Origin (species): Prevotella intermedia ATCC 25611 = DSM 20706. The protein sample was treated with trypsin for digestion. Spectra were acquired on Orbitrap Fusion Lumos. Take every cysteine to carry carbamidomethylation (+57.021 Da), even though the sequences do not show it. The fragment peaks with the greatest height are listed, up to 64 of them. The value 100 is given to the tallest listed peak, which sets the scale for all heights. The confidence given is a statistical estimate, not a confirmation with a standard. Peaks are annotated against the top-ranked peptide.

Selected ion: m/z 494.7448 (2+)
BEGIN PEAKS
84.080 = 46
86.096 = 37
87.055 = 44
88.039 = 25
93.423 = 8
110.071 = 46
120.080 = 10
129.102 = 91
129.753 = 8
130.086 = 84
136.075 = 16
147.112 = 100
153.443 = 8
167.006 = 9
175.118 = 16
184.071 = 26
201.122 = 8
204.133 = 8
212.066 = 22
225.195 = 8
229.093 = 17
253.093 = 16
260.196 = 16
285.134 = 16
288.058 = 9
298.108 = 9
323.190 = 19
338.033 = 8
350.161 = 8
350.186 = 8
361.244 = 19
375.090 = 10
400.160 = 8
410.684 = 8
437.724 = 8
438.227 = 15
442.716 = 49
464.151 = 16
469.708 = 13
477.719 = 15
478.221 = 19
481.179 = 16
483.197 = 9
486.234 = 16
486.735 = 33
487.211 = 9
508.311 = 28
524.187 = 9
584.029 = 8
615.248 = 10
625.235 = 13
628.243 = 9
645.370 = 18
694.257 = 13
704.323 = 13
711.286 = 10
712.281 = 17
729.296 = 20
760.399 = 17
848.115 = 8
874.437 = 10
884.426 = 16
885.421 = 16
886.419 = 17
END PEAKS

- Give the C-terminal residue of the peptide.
  K, that is, lysine.

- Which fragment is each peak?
  84.08 is immonium K-NH3; 86.10 is immonium L/I; 87.06 is a1; 88.04 is immonium D; 110.07 is immonium H; 120.08 is immonium F; 129.10 is y1-H2O; 130.09 is y1-NH3; 147.11 is y1; 212.07 is b2-NH3; 229.09 is b2; 253.09 is DH internal; 260.20 is y2; 285.13 is HF internal; 323.19 is y5(2+); 361.24 is y3; 400.16 is DHF internal; 437.72 is y7(2+); 464.15 is b4-NH3; 481.18 is b4; 486.23 is p-NH3(2+); 508.31 is y4; 628.24 is b5; 645.37 is y5; 711.29 is b6-H2O; 729.30 is b6; 760.40 is y6; 874.44 is y7

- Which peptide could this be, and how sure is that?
  NNDHFTLK
Certainty: confident

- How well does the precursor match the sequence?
  With a calculated m/z of 494.7460, the error comes to -2.4 ppm.

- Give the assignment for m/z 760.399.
  m/z 760.399 corresponds to y6, i.e. the last 6 residues (DHFTLK), charge 1+.

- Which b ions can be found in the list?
  b2, b4, b5 and b6.

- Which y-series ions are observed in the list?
  y1, y2, y3, y4, y5, y6 and y7.